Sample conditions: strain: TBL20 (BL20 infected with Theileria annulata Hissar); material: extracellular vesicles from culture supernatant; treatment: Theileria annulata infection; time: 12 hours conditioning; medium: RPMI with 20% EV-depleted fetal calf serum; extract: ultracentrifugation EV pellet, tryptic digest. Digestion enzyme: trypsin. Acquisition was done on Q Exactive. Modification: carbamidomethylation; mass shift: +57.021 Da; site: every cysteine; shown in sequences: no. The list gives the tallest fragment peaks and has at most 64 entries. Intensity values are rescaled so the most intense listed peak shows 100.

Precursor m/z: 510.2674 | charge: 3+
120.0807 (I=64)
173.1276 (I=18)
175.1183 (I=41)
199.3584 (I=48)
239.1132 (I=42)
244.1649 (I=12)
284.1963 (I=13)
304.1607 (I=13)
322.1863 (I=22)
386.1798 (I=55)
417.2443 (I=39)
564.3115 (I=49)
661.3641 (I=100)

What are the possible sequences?
THFPLGTNPFLER 0.99

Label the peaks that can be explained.
120.0807 -> Imm-F; 175.1183 -> y1; 239.1132 -> b2; 304.1607 -> y2; 386.1798 -> b3; 417.2443 -> y3; 564.3115 -> y4; 661.3641 -> y5

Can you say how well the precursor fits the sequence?
The calculated value is m/z 510.2684, and the resulting error is -2.0 ppm.

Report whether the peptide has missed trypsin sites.
It has none.